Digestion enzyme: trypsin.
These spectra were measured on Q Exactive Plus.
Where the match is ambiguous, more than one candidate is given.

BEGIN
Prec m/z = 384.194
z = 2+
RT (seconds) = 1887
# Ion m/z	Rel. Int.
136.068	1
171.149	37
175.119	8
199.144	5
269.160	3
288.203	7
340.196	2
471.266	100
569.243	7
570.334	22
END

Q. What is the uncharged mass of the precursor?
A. 766.373 Da, the result of (m/z minus 1.00728) times 2.

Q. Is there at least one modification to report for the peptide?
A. Modified: yes (phosphorylation on S5).

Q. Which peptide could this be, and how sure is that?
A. VVGGS(+79.97)LR, 0.99

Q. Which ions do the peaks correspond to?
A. 171.149 -> a2, 175.119 -> y1, 199.144 -> b2, 288.203 -> y2, 471.266 -> y5-H3PO4, 569.243 -> y5, 570.334 -> y6-H3PO4

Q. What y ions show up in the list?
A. y1, y2 and y5.

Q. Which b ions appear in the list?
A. b2.

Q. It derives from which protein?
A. Tyrosine-protein phosphatase non-receptor type 1 (PTPN1, P18031), residues 374 to 380.